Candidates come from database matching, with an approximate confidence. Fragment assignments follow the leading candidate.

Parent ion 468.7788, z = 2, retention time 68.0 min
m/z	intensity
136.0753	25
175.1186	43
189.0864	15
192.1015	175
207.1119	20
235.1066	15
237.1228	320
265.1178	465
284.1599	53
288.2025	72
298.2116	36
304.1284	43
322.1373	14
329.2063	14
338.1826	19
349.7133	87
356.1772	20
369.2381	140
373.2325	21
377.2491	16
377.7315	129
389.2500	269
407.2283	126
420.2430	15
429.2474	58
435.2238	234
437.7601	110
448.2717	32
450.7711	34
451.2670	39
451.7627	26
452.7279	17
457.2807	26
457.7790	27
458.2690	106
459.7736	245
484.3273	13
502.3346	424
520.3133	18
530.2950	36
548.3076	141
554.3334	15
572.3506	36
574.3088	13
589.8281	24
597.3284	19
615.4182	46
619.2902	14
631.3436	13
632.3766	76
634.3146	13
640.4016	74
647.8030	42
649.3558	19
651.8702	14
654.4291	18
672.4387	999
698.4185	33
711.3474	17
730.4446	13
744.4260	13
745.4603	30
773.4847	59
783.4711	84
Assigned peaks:
y1: 175.1186
y2: 288.2025
y3: 389.2500
y4: 502.3346
y5: 615.4182
y6: 672.4387
y7: 773.4847
b2: 265.1178
b3: 322.1373
b4: 435.2238
b5: 548.3076
b6: 649.3558
y4-H2O: 484.3273
y6-H2O: 654.4291
b3-H2O: 304.1284
b5-H2O: 530.2950
b6-H2O: 631.3436
b7-H2O: 744.4260
a2: 237.1228
a4: 407.2283
a5: 520.3133
precursor-H2O++: 459.7736
imm. Y: 136.0753
Best hit: YTGLLTLR
How sure: 99%
Runners-up: none in contention
Chemical formula: C43H73N11O12
Precursor mass error: -1.0 ppm
Bonds covered: 7 of 7
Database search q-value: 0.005
Specificity: one end was not made by the enzyme
Residues the ladder does not order: none

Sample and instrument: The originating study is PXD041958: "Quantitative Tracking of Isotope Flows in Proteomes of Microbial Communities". Recorded for this sample: organism: acid mine drainage microbial community; material: biofilm; time: time point 0; setting: laboratory bioreactor, 40 °C, aerobic. The enzyme used for digestion was trypsin. Note that the data were acquired on LTQ Orbitrap Velos with CID fragmentation.